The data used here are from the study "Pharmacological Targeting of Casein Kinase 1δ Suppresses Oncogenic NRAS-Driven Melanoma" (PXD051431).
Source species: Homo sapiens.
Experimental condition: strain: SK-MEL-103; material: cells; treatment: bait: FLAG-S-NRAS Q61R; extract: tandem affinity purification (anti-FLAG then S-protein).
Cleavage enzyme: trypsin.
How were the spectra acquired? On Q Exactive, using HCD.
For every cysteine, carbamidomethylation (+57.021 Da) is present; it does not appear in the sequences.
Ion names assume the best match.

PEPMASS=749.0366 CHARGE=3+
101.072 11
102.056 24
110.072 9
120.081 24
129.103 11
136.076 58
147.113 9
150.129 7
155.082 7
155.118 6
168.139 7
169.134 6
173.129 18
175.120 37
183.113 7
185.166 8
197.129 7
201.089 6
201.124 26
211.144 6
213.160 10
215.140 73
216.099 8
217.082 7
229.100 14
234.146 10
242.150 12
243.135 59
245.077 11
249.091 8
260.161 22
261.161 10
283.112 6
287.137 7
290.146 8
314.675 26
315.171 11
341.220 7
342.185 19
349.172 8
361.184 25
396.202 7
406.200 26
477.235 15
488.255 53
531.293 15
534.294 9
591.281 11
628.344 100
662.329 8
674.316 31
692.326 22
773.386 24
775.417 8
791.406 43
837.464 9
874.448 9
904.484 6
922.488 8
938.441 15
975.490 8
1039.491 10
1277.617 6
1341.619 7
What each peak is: nothing assigned
Assignment: unassigned